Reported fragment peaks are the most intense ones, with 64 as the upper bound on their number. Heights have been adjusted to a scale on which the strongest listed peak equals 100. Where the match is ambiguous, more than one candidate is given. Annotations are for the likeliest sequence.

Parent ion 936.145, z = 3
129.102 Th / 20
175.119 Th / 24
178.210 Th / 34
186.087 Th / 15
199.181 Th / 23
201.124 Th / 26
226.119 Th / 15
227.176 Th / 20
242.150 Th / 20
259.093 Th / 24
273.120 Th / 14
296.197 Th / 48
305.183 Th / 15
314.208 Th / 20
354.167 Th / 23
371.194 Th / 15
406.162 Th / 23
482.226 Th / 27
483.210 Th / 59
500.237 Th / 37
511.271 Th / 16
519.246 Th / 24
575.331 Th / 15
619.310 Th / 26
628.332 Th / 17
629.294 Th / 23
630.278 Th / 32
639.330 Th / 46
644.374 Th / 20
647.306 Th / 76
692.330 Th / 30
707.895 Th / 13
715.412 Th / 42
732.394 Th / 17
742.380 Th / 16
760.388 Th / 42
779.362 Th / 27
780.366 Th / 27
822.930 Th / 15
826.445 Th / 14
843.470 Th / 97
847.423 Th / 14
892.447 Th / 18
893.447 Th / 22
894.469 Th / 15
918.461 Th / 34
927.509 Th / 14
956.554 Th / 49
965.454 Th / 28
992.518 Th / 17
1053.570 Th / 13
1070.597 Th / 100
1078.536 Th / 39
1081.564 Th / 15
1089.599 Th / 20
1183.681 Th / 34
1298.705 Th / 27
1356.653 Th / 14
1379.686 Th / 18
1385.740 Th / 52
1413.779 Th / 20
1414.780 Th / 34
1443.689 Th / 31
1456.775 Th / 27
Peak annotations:
175.119 y1
644.374 y5
715.412 y6
843.470 y7
956.554 y8
1070.597 y9
1183.681 y10
1298.705 y11
1385.740 y12
1456.775 y13
826.445 y7-NH3
1053.570 y9-NH3
273.120 SGQ internal
Assignment: [Acetyl]-MIHQPW[Oxidation]GGISGQASDINIQANEILR - uncertain, 45% / [Acetyl]-M[Oxidation]IHQPWGGISGQASDINIQANEILR - uncertain, 40%
Too few site-determining ions to place the modification firmly.

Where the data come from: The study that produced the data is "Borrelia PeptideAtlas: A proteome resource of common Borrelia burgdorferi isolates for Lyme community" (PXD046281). Source organism: Borreliella burgdorferi. Recorded for this sample: run type: fraction series; strain: B31-5A4; extract: total proteome, high pH reversed-phase fractionation; fraction: fraction 9.